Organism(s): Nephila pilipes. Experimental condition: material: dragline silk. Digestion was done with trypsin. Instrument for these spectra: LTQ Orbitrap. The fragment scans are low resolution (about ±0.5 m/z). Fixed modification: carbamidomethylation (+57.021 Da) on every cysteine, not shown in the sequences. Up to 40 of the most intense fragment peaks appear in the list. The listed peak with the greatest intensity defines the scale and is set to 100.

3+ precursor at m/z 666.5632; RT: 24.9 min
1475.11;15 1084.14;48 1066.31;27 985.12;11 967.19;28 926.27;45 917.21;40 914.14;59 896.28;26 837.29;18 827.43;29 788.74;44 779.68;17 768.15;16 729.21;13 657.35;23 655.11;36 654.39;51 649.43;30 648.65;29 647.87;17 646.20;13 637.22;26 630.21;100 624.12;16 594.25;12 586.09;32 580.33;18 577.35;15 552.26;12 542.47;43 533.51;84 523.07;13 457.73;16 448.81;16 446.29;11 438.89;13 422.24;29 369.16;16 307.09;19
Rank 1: CDCSNTCSVSCSGTN(deam)CK
Confidence: secure
Lower-ranked matches: none
Formula: C70H116N24O34S5
Mass error: -0.6 ppm
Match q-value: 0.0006
From protein: Spider silk-constituting element SpiCE-NMa2A1 (SpiCE-NMa2A1, A0A8X6UPN3)
Fragment assignments:
- 307.09: y2+
- 422.24: y3+
- 448.81: y8-H2O++
- 457.73: y8++
- 523.07: b4+ or y4+
- 577.35: b10-H2O++
- 580.33: y5+
- 586.09: b10++
- 637.22: b5+
- 657.35: b11-H2O++
- 729.21: b13-H2O++ or y13-H2O++
- 788.74: b14++
- 827.43: y7+
- 837.29: b15-H2O++
- 914.14: y8+
- 917.21: b16-H2O++
- 926.27: b16++
- 985.12: b8+
- 1066.31: b9-H2O+